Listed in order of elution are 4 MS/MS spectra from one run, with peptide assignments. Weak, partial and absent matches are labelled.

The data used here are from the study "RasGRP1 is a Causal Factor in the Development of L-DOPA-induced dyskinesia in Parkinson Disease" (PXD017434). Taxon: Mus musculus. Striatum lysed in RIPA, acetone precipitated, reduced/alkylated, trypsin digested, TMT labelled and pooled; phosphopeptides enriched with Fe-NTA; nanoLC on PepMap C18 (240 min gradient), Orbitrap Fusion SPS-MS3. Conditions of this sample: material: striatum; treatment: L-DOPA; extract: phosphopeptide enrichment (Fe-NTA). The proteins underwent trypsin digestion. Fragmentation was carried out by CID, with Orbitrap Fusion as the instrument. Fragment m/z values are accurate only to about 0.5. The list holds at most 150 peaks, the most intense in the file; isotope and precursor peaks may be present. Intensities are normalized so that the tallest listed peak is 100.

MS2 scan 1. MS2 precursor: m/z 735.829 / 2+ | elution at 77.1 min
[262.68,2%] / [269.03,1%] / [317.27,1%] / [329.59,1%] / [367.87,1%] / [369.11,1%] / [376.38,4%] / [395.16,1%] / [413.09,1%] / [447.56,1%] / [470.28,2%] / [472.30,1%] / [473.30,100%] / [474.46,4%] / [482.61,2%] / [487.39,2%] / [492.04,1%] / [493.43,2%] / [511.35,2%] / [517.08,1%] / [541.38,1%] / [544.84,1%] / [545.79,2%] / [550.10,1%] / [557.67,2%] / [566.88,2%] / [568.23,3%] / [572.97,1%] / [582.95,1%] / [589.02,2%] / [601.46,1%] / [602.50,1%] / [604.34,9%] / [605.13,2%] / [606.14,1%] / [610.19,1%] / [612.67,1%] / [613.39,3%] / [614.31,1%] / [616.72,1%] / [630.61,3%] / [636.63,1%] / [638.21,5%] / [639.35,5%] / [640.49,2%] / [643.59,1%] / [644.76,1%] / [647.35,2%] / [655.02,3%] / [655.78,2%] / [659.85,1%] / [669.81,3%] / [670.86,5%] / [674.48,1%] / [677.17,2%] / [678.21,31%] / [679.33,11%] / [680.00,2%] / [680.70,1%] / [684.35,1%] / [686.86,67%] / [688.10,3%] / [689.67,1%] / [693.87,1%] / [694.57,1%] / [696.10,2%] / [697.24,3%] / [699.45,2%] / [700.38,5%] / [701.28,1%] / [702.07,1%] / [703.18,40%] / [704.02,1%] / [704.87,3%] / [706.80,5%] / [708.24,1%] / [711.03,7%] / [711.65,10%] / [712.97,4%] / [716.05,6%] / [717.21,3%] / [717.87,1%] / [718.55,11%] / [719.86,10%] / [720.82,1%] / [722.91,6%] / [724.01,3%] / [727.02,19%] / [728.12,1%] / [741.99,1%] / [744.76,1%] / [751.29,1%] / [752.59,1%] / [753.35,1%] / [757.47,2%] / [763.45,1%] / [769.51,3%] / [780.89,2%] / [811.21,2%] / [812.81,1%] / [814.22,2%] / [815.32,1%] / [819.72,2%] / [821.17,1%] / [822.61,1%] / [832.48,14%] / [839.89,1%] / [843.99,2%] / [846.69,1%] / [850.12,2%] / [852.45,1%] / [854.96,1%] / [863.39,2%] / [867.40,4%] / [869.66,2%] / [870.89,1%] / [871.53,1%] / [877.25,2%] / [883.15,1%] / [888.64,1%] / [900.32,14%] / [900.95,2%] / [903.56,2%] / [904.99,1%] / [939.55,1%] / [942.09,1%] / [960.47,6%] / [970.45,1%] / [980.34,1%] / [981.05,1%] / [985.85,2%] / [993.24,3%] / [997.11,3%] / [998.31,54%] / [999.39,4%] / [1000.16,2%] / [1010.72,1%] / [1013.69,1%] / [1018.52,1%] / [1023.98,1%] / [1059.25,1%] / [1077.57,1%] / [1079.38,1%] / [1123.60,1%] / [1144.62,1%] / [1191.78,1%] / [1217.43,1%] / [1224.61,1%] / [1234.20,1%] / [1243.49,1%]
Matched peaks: 376.38 y1 +K[TMT6plex]; 473.30 y2 +P; 604.34 y3 +M; 718.55 y4 +N; 832.48 y5 +N; 960.47 y7 +GA; 568.23 b5; 639.35 b6 +A; 867.40 b8 +NN; 998.31 b9 +M; 700.38 y4-H2O; 470.28 b5-H3PO4; 900.32 b9-H3PO4; 686.86 parent-H3PO4(2+); 727.02 parent-H2O(2+); 474.46 y2 13C; 640.49 b6 13C; 701.28 y4-H2O 13C; 999.39 b9 13C
Best candidate: [Acetyl]-AS[Phospho]TEGANNMPK[TMT6plex] (0.65); else [Acetyl]-AST[Phospho]EGANNMPK[TMT6plex] (0.30)
These differ only in where the modification sits.
Taxon: Mus musculus

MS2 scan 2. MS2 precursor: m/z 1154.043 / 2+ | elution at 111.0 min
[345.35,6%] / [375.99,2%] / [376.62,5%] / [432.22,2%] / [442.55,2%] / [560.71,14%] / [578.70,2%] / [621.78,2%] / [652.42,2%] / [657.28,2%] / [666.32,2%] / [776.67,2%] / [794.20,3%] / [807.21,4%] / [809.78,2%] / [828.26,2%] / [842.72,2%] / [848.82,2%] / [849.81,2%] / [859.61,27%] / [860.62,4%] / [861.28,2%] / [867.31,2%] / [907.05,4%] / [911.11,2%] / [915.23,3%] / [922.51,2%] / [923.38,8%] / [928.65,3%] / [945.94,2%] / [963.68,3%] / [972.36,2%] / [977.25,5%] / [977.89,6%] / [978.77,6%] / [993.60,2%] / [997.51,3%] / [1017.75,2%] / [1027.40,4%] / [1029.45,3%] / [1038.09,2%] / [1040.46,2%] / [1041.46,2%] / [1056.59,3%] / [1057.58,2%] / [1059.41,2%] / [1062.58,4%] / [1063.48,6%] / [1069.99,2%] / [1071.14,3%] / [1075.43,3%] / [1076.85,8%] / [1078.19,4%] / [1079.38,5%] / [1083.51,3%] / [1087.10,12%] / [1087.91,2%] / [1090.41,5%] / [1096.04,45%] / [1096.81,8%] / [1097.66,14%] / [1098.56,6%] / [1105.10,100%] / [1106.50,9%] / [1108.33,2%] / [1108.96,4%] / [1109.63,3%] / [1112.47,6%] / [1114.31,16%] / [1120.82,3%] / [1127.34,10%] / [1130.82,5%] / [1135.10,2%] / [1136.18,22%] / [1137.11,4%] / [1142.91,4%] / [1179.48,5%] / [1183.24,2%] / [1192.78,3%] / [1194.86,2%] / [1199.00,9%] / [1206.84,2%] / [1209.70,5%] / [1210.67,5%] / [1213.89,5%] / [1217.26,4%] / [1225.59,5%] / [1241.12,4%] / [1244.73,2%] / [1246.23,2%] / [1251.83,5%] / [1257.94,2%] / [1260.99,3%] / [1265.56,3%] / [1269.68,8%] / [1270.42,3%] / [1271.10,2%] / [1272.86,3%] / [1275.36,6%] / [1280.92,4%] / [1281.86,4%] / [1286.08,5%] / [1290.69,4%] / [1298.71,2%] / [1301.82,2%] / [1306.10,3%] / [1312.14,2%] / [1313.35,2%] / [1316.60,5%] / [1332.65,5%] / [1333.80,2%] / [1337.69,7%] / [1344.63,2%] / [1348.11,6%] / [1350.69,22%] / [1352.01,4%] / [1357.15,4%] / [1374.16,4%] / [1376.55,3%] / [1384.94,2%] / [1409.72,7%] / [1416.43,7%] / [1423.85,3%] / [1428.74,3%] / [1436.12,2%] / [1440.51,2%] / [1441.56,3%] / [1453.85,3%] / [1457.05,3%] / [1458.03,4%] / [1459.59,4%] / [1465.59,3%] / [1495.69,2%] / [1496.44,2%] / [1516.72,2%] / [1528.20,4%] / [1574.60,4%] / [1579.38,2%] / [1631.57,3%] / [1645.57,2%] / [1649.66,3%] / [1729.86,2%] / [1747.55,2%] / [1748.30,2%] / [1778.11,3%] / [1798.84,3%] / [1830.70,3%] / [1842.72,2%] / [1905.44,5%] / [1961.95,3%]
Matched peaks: 560.71 y3 +LAK[TMT6plex]; 859.61 y6 +PSD; 1210.67 y9 +PSS[Phospho]; 345.35 b1 +[TMT6plex]-D; 432.22 b2 +S; 923.38 b6; 1097.66 b8 +SS; 928.65 y7-H3PO4; 1192.78 y9-H2O; 1778.11 y15-H3PO4; 1350.69 b11-H3PO4; 1105.10 parent-H3PO4(2+); 860.62 y6 13C; 1098.56 b8 13C
Best candidate: [TMT6plex]-DSFSQESSPSS[Phospho]PSDLAK[TMT6plex] (0.95)
Theoretical neutral mass: 2306.0721 Da
Matched intensity: 29%
Bonds covered: 6 of 16
Taxon: Mus musculus

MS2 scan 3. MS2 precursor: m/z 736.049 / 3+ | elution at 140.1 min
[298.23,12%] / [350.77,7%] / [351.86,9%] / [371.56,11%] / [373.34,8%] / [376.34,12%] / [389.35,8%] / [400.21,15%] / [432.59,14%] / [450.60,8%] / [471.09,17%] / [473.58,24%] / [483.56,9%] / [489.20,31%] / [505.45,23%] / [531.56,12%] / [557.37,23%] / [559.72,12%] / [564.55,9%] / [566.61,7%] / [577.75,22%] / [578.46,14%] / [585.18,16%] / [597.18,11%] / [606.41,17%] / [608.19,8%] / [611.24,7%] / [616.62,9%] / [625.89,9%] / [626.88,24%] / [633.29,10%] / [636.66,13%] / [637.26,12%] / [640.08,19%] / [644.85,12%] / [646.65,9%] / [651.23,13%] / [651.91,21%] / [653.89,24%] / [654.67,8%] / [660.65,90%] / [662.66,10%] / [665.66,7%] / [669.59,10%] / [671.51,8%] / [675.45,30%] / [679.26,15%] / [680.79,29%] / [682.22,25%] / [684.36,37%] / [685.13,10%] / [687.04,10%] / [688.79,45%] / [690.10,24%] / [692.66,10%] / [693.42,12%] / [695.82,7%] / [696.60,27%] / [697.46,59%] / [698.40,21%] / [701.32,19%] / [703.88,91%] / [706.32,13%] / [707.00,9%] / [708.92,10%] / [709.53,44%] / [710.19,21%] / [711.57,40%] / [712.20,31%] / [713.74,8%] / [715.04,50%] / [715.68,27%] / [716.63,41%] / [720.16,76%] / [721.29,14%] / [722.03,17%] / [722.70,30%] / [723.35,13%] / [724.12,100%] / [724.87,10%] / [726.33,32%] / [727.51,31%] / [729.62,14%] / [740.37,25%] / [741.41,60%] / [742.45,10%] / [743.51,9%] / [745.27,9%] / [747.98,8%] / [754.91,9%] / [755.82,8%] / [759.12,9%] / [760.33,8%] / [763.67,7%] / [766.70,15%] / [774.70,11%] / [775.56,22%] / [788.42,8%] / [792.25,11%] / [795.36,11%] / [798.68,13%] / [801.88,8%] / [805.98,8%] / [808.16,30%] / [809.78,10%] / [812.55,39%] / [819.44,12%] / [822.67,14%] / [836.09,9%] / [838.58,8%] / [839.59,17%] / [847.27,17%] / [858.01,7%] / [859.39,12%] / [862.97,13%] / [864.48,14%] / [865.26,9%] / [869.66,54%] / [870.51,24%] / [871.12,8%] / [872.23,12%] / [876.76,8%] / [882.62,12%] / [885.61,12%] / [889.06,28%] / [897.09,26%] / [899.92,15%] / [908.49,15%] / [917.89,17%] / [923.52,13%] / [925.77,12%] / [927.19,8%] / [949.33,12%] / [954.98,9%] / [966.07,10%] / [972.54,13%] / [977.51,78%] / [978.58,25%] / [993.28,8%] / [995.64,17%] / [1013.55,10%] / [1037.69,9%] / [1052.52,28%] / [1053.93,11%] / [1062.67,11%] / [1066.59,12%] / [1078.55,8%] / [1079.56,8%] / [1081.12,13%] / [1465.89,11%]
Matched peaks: 389.35 y3 +ITR; 557.37 y5 +PA; 741.41 y7 +PS; 812.55 y8 +A; 869.66 y9 +G; 606.41 y13(2+); 795.36 b5; 882.62 b6 +S; 995.64 b7 +L; 1052.52 b8 +G; 625.89 b10(2+) +PT; 669.59 b11(2+) +S; 1465.89 b13 +GA; 966.07 b18(2+); 977.51 b7-H2O; 660.65 b11-H2O(2+); 684.36 b13-H3PO4(2+); 703.88 parent-H3PO4(3+); 742.45 y7 13C; 870.51 y9 13C; 978.58 b7-H2O 13C
Best candidate: [TMT6plex]-VLS[Phospho]ADSLGPTSGAPSPAITR (0.80); else [TMT6plex]-VLSADS[Phospho]LGPTSGAPSPAITR (0.15)
These differ only in where the modification sits.
Taxon: Mus musculus

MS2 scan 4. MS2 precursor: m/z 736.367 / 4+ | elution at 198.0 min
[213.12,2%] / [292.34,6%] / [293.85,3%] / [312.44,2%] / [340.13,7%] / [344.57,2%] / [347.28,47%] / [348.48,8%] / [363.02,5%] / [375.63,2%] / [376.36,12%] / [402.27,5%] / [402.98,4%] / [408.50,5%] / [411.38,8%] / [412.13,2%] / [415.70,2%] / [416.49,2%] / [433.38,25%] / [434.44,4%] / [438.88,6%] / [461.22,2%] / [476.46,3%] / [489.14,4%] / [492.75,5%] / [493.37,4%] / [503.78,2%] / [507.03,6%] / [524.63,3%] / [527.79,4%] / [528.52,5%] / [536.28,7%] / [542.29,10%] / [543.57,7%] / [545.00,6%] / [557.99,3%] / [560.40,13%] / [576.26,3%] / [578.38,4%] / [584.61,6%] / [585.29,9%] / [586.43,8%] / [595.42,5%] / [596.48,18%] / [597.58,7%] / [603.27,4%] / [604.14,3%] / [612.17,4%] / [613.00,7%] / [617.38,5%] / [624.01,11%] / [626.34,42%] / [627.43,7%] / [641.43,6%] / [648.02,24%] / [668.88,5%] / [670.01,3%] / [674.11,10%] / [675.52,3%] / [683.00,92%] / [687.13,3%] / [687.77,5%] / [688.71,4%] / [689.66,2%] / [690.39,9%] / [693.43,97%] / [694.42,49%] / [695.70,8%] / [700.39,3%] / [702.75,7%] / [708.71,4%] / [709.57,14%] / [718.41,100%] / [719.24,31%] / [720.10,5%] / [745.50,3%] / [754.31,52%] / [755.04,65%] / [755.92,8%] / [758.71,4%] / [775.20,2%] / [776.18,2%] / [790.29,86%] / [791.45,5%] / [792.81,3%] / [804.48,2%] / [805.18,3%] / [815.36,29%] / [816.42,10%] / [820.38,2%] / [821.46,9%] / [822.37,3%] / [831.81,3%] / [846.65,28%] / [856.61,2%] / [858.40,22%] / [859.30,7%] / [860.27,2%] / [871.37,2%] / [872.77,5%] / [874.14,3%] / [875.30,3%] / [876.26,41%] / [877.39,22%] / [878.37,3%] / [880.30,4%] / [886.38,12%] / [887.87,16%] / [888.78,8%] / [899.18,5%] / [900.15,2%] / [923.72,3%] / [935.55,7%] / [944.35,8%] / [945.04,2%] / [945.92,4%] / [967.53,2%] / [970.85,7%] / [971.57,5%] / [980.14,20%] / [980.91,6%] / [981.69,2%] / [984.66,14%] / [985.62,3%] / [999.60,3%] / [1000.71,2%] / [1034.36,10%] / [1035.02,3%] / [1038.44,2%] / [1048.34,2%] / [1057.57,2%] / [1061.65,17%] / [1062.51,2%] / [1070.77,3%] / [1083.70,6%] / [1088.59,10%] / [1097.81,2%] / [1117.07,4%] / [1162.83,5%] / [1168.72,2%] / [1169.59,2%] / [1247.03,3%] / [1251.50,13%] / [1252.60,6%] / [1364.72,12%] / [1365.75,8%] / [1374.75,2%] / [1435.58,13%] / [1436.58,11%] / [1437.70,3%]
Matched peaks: 376.36 y1 +K[TMT6plex]; 433.38 y2 +G; 596.48 y3 +Y; 693.43 y4 +P; 347.28 y4(2+); 821.46 y5 +Q; 984.66 y6 +Y; 1168.72 y8 +IA; 754.31 y11(2+) +PEI; 790.29 y12(2+) +A; 846.65 y13(2+) +I; 1034.36 y16(2+) +PDY; 876.26 b5; 1088.59 b7 +PD; 1251.50 b8 +Y; 626.34 b8(2+); 1364.72 b9 +I; 683.00 b9(2+); 1435.58 b10 +A; 718.41 b10(2+); 887.87 b13(2+) +PEI; 980.14 b15(2+) +IA; 1061.65 b16(2+) +Y; 858.40 b5-H2O; 709.57 b10-H2O(2+); 434.44 y2 13C; 597.58 y3 13C; 694.42 y4 13C; 822.37 y5 13C; 859.30 b5-H2O 13C; 877.39 b5 13C; 1169.59 y8 13C; 1252.60 b8 13C; 1365.75 b9 13C; 1436.58 b10 13C
Best candidate: [TMT6plex]-TFC[Carbamidomethyl]GT[Phospho]PDYIAPEIIAYQPYGK[TMT6plex] (0.80); else [TMT6plex]-TFC[Carbamidomethyl]GTPDY[Phospho]IAPEIIAYQPYGK[TMT6plex] (0.15)
These differ only in where the modification sits.